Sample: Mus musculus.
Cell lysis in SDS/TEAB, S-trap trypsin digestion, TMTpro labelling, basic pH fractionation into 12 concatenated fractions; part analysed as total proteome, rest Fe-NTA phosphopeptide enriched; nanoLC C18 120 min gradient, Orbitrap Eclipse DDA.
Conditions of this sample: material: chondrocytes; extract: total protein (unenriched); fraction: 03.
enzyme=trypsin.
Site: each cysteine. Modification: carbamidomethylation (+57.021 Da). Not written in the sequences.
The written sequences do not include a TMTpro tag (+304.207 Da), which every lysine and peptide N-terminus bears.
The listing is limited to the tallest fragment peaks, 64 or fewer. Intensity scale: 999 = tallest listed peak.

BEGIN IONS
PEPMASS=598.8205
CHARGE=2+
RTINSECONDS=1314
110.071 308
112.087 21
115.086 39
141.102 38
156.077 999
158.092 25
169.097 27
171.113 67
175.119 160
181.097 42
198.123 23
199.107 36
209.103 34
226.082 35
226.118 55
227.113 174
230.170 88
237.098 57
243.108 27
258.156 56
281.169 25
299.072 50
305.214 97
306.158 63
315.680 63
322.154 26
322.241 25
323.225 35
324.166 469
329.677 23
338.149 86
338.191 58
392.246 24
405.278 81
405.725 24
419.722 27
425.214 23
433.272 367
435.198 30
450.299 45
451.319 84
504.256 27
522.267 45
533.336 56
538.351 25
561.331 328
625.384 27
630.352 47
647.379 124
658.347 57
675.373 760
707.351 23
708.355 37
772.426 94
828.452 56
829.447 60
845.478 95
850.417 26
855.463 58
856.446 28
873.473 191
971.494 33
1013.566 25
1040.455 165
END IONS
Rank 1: QQNPTPAH (0.99)
Precursor mass error: -0.5 ppm
Explained intensity: 73%
Bond coverage: 7 of 7
Precursor neutral mass: 1195.626 Da
Residues the ladder does not order: none
Labelled peaks:
110.071	imm(H)
141.102	internal-PA-CO
156.077	y1
169.097	internal-PA
171.113	internal-PT-CO
181.097	internal-PT-H2O
199.107	internal-PT
209.103	y2-H2O
227.113	y2
243.108	internal-QN
305.214	intact tag
306.158	y3-H2O
324.166	y3
405.278	a1
425.214	y4
433.272	b1
504.256	y5-H2O
522.267	y5
533.336	a2
561.331	b2
647.379	a3
658.347	b3-NH3
675.373	b3
772.426	b4
845.478	a5
855.463	b5-H2O
856.446	b5-NH3
873.473	b5